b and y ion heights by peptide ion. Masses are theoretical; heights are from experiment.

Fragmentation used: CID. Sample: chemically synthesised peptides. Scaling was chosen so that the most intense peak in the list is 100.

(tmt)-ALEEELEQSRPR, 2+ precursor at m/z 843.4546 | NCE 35
1043.546; 100 = b7
801.419; 94 = b5
543.334; 78 = b3
643.363; 67 = y5
672.377; 67 = b4
756.399; 67 = b11++
707.872; 56 = b10++
885.490; 44 = y7
914.503; 39 = b6
1143.575; 39 = y9
1014.533; 33 = y8
1414.738; 33 = b10
693.355; 28 = y11++
301.207; 22 = b1
414.291; 22 = b2
515.305; 22 = y4
772.406; 22 = y6
1171.604; 22 = b8
272.172; 17 = y2
386.707; 11 = y6++
572.291; 11 = y9++
1385.702; 11 = y11
1511.790; 11 = b11
428.273; 6 = y3
1258.636; 6 = b9
1272.618; 6 = y10

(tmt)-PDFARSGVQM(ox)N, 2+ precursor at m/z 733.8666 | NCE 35
442.250; 100 = b2
667.840; 44 = b10++
1025.483; 44 = y9
594.322; 33 = b9++

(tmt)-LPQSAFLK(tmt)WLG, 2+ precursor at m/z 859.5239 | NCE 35
1375.794; 100 = y10
822.008; 42 = b10++
343.254; 38 = b1
765.466; 38 = b9++
672.426; 35 = b8++
732.461; 13 = y4
688.400; 12 = y10++
992.613; 11 = y6
1150.682; 11 = y8
986.587; 8 = b7
1063.650; 7 = y7
726.435; 6 = b5
873.503; 6 = b6
568.366; 4 = b3
655.398; 4 = b4
1278.741; 2 = y9